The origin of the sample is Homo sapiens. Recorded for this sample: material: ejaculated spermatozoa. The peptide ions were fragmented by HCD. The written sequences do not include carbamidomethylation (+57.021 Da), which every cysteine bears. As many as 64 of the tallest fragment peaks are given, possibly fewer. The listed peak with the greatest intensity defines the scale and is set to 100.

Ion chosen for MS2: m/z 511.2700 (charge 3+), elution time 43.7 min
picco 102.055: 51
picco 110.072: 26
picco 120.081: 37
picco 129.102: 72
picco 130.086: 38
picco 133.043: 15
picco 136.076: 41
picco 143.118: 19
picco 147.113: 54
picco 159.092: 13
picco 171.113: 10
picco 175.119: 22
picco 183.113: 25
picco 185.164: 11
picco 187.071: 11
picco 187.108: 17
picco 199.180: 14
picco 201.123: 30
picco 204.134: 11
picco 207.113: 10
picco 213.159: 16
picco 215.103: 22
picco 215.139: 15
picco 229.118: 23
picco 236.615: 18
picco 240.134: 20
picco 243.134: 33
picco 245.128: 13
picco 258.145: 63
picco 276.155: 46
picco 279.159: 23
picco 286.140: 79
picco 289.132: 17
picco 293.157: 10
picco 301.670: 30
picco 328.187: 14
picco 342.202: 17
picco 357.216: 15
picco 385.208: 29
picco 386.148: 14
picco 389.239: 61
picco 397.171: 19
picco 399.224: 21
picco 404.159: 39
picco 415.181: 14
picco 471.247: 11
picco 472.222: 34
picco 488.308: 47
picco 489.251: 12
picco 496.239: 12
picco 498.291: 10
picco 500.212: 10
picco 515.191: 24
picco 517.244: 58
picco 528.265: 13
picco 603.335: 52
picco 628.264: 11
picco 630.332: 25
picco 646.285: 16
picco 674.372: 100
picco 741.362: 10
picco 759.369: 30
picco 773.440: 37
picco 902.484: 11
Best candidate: CKDLLEVADVLEK (90%)
PTMs: only the fixed ones
Chemical formula: C66H114N16O23S
Calculated monoisotopic mass: 1530.7963 Da
Precursor mass error: -5.3 ppm
Explained intensity: 74%
Backbone bonds with an ion: 11 of 12
Species: Homo sapiens
Observed mass: 1530.788 Da
Residues whose order the peaks leave open: C1-K2
Peak identities:
674.372  y6
286.140  int VAD
129.102  y1-H2O
258.145  y2-H2O
389.239  y3
517.244  b4
147.113  y1
603.335  y5
102.055  immonium E
488.308  y4
276.155  y2
404.159  b3
130.086  y1-NH3
773.440  y7
243.134  int LE
201.123  int DL-CO
759.369  b6
385.208  int VADV
630.332  b5
229.118  int DL
215.103  int DV
399.224  int ADVL
143.118  int VA-CO
289.132  b2
342.202  int DLL
187.108  int DV-CO
213.159  int VL
357.216  int KDL
215.139  int LE-CO
133.043  a1
415.181  int EVAD
328.187  int DVL
386.148  b3-H2O
489.251  a4
902.484  y8
185.164  int VL-CO
471.247  int DLLE
187.071  int AD
741.362  b6-H2O
500.212  b4-NH3
171.113  int VA